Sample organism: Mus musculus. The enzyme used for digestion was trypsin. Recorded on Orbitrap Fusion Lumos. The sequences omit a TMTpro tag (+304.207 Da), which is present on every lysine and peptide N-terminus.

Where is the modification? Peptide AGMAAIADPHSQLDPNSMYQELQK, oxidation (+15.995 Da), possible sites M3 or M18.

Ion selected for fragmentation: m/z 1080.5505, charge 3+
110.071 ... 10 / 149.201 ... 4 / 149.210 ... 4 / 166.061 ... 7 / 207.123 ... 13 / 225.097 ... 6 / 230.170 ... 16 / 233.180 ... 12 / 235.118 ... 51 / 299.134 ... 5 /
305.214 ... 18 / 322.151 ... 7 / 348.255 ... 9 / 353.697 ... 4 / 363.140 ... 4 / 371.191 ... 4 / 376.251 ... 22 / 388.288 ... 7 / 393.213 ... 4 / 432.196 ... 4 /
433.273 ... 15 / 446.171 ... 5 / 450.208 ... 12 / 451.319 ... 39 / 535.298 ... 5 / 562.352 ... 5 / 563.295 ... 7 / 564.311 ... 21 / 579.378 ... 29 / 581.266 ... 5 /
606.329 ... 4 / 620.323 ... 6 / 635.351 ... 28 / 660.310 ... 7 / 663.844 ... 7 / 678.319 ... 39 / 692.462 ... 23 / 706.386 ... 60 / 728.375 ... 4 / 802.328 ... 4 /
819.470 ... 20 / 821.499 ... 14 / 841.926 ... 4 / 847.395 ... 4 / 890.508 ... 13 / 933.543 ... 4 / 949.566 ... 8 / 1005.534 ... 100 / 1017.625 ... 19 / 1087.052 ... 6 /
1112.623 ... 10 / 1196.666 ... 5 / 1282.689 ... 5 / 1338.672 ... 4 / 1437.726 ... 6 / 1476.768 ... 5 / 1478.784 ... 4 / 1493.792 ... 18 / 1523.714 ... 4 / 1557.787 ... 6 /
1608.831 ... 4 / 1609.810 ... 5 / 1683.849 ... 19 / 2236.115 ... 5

With the modification on M18 there is a fit to b4 at 635.351, b5 at 706.386 and b8 at 1005.534; with it on M3 there is not. The position is M18, as in AGMAAIADPHSQLDPNSM[Oxidation]YQELQK.

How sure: 0.99
Ion assignments: 451.319 = y1, 579.378 = y2, 692.462 = y3, 821.499 = y4, 949.566 = y5, 1112.623 = y6, 1557.787 = y10, 1338.672 = y21^2, 376.251 = b1, 433.273 = b2, 564.311 = b3, 635.351 = b4, 706.386 = b5, 819.470 = b6, 890.508 = b7, 1005.534 = b8, 620.323 = b10^2, 663.844 = b11^2, 841.926 = b14^2, 562.352 = y2-NH3, 1282.689 = y8-CH4SO, 1493.792 = y10-CH4SO, 348.255 = a1, 207.123 = int. PH-CO, 225.097 = int. HS, 235.118 = int. PH, 299.134 = int. PNS, 322.151 = int. PHS, 371.191 = int. QEL, 446.171 = int. PNSM[Oxidation], 450.208 = int. PHSQ, 563.295 = int. PHSQL, 678.319 = int. PHSQLD, 110.071 = imm(H), 305.214 = intact tag